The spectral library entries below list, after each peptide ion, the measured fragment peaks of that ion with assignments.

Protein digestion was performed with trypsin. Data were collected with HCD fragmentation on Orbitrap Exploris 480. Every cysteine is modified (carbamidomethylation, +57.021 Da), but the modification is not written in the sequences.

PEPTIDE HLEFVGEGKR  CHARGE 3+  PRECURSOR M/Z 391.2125
101.071 5
102.055 28 imm(E)
110.071 35 imm(H)
115.087 19
120.081 67 imm(F)
129.102 100
130.086 9
136.076 16
143.081 10
147.113 20
149.023 69
157.133 28
159.077 5
167.034 18
173.129 7
175.119 33 y1
180.621 8 y3++
183.113 6
185.128 14
187.072 5
201.124 5
215.140 5
223.155 10 a2
236.138 5 y4-H2O++
240.133 11
251.150 21 b2
273.653 12 y5++
303.213 19 y2
304.162 6
309.191 7
360.234 19 y3
362.182 11 b3-H2O
363.213 5
365.732 8
380.193 23 b3
385.245 12
401.252 14
416.299 4
424.255 5
445.278 4
450.233 13
450.725 23
457.793 10
459.240 11
489.278 12 y4
499.268 9 a4
502.269 5
515.777 10
518.285 5
527.260 42 b4
546.300 68 y5
551.301 5
596.295 9
597.291 6
600.352 5
603.335 4
617.375 18
645.367 7 y6
660.361 5
667.333 11
683.331 6
730.457 9
789.409 14
917.462 5
Conf.: very strong, 99%

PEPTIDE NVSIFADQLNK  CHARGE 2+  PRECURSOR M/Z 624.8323
101.071 6 imm(Q)
102.055 9
110.071 14
120.081 11 imm(F)
127.087 8
129.102 20 y1-H2O
136.076 38
141.102 9
147.113 9 y1
155.081 6
169.097 11
171.149 10
173.128 7
174.087 5
175.119 12
183.113 22
186.124 100 a2
201.123 38
202.082 6
211.108 7
214.118 41 b2
223.108 9
229.118 5
249.160 6
251.102 6
259.074 6
261.156 8 y2
283.140 22 b3-H2O
301.151 8 b3
325.150 5
365.145 10
394.170 6
396.227 5 b4-H2O
414.272 17
502.300 7 y4
590.315 6
590.650 8
590.982 4
595.986 10
596.320 25
596.654 31
596.988 18
617.326 8 y5
655.387 5
686.458 8
687.459 9
688.350 14
752.418 6
785.438 6
824.521 5
835.430 44 y7
845.449 8
884.969 4
885.467 8
893.480 13
893.978 31
894.478 39
914.476 9
942.565 9
948.516 15 y8
971.577 5
1035.547 70 y9
1081.620 5
1144.602 5
Conf.: very strong, 99%

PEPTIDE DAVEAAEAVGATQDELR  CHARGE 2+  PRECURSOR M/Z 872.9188
129.102 4
136.076 9
147.113 5
173.128 12
175.119 6 y1
187.071 11 b2
214.155 13
229.118 5 int(VE)
233.128 14
242.150 7
244.165 11
261.124 7
272.124 5 int(EAA)
286.139 14 b3
288.203 5 y2
300.155 6 int(AVE)
313.188 6
318.144 4
387.143 5
415.182 11 b4
417.248 4 y3
447.187 6
458.191 4
468.208 4 b5-H2O
486.219 14 b5
487.251 29
532.273 4 y4
542.263 4
557.256 15 b6
571.272 4
660.331 5 y5
673.354 4
686.299 15 b7
757.336 22 b8
761.378 17 y6
771.854 7
772.353 51
832.415 19 y7
836.414 5
856.404 6 b9
864.432 11
889.437 100 y8
949.447 4
950.450 6
988.506 42 y9
999.479 7
1059.543 36 y10
1070.515 11
1081.523 5
1096.524 5
1097.519 8
1169.583 6
1188.586 31 y11
1259.623 26 y12
1270.630 8
1282.579 6
1283.583 16
1330.659 15 y13
1433.692 5
1446.647 6
1459.704 8 y14
1501.730 5
1504.733 8
1543.697 7
Conf.: very strong, 99%